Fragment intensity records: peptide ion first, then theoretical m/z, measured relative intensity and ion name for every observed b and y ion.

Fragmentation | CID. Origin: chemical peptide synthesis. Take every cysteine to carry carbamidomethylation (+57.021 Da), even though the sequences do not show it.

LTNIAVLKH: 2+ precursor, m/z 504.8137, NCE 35
156.08, 433 <y1>;
215.14, 100 <b2>;
248.67, 267 <y4++>;
284.17, 117 <y2>;
329.18, 183 <b3>;
340.73, 50 <y6++>;
397.26, 150 <y3>;
397.75, 383 <y7++>;
427.28, 50 <b8++>;
442.27, 150 <b4>;
448.27, 300 <y8++>;
496.32, 1000 <y4>;
513.30, 67 <b5>;
567.36, 550 <y5>;
612.37, 150 <b6>;
680.45, 150 <y6>;
725.46, 200 <b7>;
794.49, 233 <y7>;
853.55, 317 <b8>;
895.54, 33 <y8>

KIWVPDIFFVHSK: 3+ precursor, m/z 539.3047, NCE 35
214.64, 10 <b3++>;
234.14, 100 <y2>;
235.64, 20 <y4++>;
242.19, 60 <b2>;
309.17, 100 <y5++>;
312.70, 20 <b5++>;
370.21, 30 <b6++>;
371.20, 150 <y3>;
382.71, 480 <y6++>;
426.75, 70 <b7++>;
428.27, 40 <b3>;
439.25, 720 <y7++>;
470.27, 420 <y4>;
496.76, 50 <y8++>;
500.29, 100 <b8++>;
527.33, 450 <b4>;
545.29, 130 <y9++>;
573.82, 20 <b9++>;
594.82, 130 <y10++>;
617.34, 1000 <y5>;
623.36, 30 <b10++>;
624.39, 10 <b5>;
687.86, 450 <y11++>;
691.88, 200 <b11++>;
735.40, 130 <b12++>;
739.41, 800 <b6>;
744.41, 570 <y12++>;
764.41, 690 <y6>;
852.50, 610 <b7>;
877.49, 70 <y7>;
992.52, 40 <y8>;
999.57, 100 <b8>;
1089.57, 340 <y9>;
1146.63, 20 <b9>;
1188.64, 30 <y10>;
1245.70, 20 <b10>

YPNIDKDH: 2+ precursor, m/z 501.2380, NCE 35
156.08, 390 <y1>;
261.12, 100 <b2>;
271.10, 60 <y2>;
314.16, 30 <y5++>;
366.19, 10 <b6++>;
371.18, 250 <y6++>;
375.17, 70 <b3>;
399.20, 160 <y3>;
419.71, 1000 <y7++>;
423.70, 20 <b7++>;
488.25, 140 <b4>;
514.23, 230 <y4>;
603.28, 180 <b5>;
627.31, 190 <y5>;
731.37, 40 <b6>;
741.35, 290 <y6>;
838.41, 60 <y7>;
846.40, 380 <b7>

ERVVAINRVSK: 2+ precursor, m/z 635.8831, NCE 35
286.15, 20 <b2>;
469.78, 60 <b8++>;
519.31, 30 <b9++>;
555.32, 20 <b5>;
562.83, 140 <b10++>;
571.36, 1000 <y10++>;
603.36, 30 <y5>;
668.41, 10 <b6>;
787.48, 20 <y7>;
886.55, 30 <y8>;
985.62, 50 <y9>

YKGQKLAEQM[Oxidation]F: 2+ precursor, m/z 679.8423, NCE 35
292.17, 231 <b2>;
313.12, 179 <y2>;
441.18, 231 <y3>;
441.72, 77 <y7++>;
459.76, 77 <b8++>;
477.25, 154 <b4>;
505.75, 77 <y8++>;
523.79, 103 <b9++>;
534.26, 77 <y9++>;
570.22, 77 <y4>;
597.30, 667 <b10++>;
598.31, 308 <y10++>;
605.34, 667 <b5>;
641.26, 205 <y5>;
718.42, 308 <b6>;
754.34, 154 <y6>;
789.46, 436 <b7>;
882.44, 231 <y7>;
918.50, 513 <b8>;
1010.50, 77 <y8>;
1046.56, 385 <b9>;
1067.52, 1000 <y9>

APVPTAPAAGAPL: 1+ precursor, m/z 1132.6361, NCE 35
466.27, 10 <b5>;
537.30, 50 <b6>;
596.34, 230 <y7>;
634.36, 20 <b7>;
667.38, 40 <y8>;
705.39, 50 <b8>;
776.43, 110 <b9>;
833.45, 90 <b10>;
865.48, 490 <y10>;
904.49, 1000 <b11>;
964.55, 30 <y11>;
1001.54, 40 <b12>

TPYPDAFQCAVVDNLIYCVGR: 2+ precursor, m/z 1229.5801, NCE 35
459.22, 20 <b4>;
491.24, 220 <y4>;
574.25, 90 <b5>;
604.81, 10 <y10++>;
645.29, 60 <b6>;
654.30, 480 <y5>;
689.86, 20 <y12++>;
767.39, 270 <y6>;
769.88, 20 <y13++>;
792.36, 40 <b7>;
833.91, 30 <y14++>;
880.47, 120 <y7>;
920.41, 110 <b8>;
942.96, 60 <y16++>;
994.51, 570 <y8>;
1000.47, 30 <y17++>;
1049.00, 1000 <y18++>;
1080.45, 160 <b9>;
1109.54, 630 <y9>;
1130.53, 970 <y19++>;
1151.48, 140 <b10>;
1179.06, 120 <y20++>;
1208.61, 740 <y10>;
1250.55, 170 <b11>;
1307.68, 290 <y11>;
1349.62, 200 <b12>;
1378.71, 290 <y12>;
1464.65, 290 <b13>;
1538.75, 420 <y13>;
1578.69, 50 <b14>;
1666.80, 200 <y14>;
1691.77, 50 <b15>;
1804.86, 110 <b16>;
1813.87, 160 <y15>;
1884.91, 160 <y16>;
1967.92, 10 <b17>

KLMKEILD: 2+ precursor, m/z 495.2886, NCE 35
242.19, 121 <b2>;
247.13, 276 <y2>;
309.18, 86 <y5++>;
360.21, 17 <y3>;
372.23, 103 <b6++>;
373.23, 448 <b3>;
374.70, 17 <y6++>;
428.77, 948 <b7++>;
431.24, 86 <y7++>;
489.26, 1000 <y4>;
501.32, 103 <b4>;
617.35, 396 <y5>;
630.36, 103 <b5>;
743.45, 500 <b6>;
748.39, 689 <y6>;
856.53, 138 <b7>;
861.48, 983 <y7>

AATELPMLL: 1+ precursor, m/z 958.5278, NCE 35
473.28, 530 <y4>;
486.26, 70 <b5>;
583.31, 20 <b6>;
586.36, 60 <y5>;
714.35, 170 <b7>;
715.41, 20 <y6>;
816.45, 40 <y7>;
827.43, 1000 <b8>;
887.49, 20 <y8>

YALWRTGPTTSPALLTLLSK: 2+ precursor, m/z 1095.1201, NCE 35
347.23, 114 <y3>;
460.31, 143 <y4>;
521.83, 86 <y10++>;
534.27, 57 <b4>;
561.36, 229 <y5>;
574.30, 29 <b10++>;
671.40, 29 <y13++>;
674.44, 314 <y6>;
690.37, 343 <b5>;
699.91, 86 <y14++>;
701.86, 229 <b13++>;
750.44, 57 <y15++>;
758.40, 257 <b14++>;
787.53, 200 <y7>;
791.42, 257 <b6>;
814.94, 143 <b15++>;
828.49, 143 <y16++>;
848.44, 400 <b7>;
858.57, 114 <y8>;
865.47, 286 <b16++>;
921.53, 286 <y17++>;
945.49, 86 <b8>;
955.62, 543 <y9>;
978.07, 314 <y18++>;
978.55, 200 <b18++>;
1013.59, 200 <y19++>;
1022.07, 286 <b19++>;
1042.65, 457 <y10>;
1046.54, 371 <b9>;
1143.70, 200 <y11>;
1147.59, 200 <b10>;
1234.62, 1000 <b11>;
1244.75, 57 <y12>;
1341.80, 143 <y13>;
1398.82, 229 <y14>;
1402.71, 286 <b13>;
1499.87, 457 <y15>;
1515.80, 628 <b14>;
1628.88, 771 <b15>;
1655.97, 143 <y16>;
1729.93, 343 <b16>;
1843.01, 543 <b17>;
1956.10, 514 <b18>

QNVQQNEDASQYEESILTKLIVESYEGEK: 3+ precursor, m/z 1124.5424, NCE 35
333.18, 10 <y3>;
342.18, 20 <b3>;
462.22, 20 <y4>;
470.24, 40 <b4>;
527.26, 30 <y9++>;
583.80, 30 <y10++>;
598.29, 50 <b5>;
625.28, 50 <y5>;
647.85, 70 <y11++>;
698.37, 90 <y12++>;
712.34, 220 <b6>;
754.91, 50 <y13++>;
811.46, 60 <y14++>;
841.36, 310 <y7>;
854.97, 90 <y15++>;
919.49, 70 <y16++>;
940.43, 470 <y8>;
956.41, 110 <b8>;
984.01, 110 <y17++>;
1027.44, 340 <b9>;
1053.51, 300 <y9>;
1065.55, 290 <y18++>;
1103.52, 450 <b19++>;
1129.58, 30 <y19++>;
1166.59, 260 <y10>;
1173.09, 460 <y20++>;
1208.61, 660 <y21++>;
1216.60, 40 <b21++>;
1242.53, 80 <b11>;
1266.12, 310 <y22++>;
1294.69, 110 <y11>;
1330.64, 530 <y23++>;
1374.17, 90 <b24++>;
1387.67, 1000 <y24++>;
1395.74, 160 <y12>;
1405.60, 60 <b12>;
1451.70, 400 <y25++>;
1455.70, 270 <b25++>;
1508.82, 130 <y13>;
1515.72, 350 <y26++>;
1520.23, 50 <b26++>;
1534.64, 60 <b13>;
1548.74, 60 <b27++>;
1565.26, 370 <y27++>;
1613.26, 110 <b28++>;
1621.90, 30 <y14>;
1663.68, 20 <b14>;
1708.94, 40 <y15>;
1837.98, 20 <y16>;
1863.80, 30 <b16>;
1976.88, 20 <b17>